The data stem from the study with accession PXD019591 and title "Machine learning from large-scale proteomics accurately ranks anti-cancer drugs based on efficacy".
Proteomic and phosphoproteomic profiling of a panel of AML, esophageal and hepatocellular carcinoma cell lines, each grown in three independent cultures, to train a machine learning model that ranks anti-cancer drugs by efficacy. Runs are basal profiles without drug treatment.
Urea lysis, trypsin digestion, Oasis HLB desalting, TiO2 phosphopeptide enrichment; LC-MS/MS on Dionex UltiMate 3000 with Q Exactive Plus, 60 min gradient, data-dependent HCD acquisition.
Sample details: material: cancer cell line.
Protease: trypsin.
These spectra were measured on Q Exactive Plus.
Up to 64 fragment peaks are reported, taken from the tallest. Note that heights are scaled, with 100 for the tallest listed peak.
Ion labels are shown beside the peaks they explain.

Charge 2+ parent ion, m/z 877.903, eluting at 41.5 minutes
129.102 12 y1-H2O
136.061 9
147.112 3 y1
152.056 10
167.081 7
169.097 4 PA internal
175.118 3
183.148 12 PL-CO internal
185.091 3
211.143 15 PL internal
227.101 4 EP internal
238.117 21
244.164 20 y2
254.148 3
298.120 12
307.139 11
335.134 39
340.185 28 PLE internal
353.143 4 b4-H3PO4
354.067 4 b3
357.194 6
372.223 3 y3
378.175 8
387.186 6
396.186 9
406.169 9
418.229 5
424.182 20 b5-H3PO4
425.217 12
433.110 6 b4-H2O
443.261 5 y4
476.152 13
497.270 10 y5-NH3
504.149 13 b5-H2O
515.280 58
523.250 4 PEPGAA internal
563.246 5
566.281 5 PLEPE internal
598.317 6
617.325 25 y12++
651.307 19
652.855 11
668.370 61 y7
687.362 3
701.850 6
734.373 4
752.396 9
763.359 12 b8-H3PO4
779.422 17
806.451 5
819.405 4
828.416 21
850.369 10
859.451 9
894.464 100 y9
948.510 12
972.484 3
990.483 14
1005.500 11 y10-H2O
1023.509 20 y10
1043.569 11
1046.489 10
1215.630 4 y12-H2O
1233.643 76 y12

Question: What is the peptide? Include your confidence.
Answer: EGS(ph)PAPLEPEPGAAQPK
Chance of being right: 0.99

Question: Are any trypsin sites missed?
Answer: None present.

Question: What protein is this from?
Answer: Forkhead box protein K2 (FOXK2, Q01167), residues 396 to 412.

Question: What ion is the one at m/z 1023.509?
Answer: Assignment for m/z 1023.509: y10, i.e. the last 10 residues (EPEPGAAQPK), charge 1+.

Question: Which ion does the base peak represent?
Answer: m/z 894.464 is labelled y9, which refers to the last 9 residues (PEPGAAQPK), charge 1+.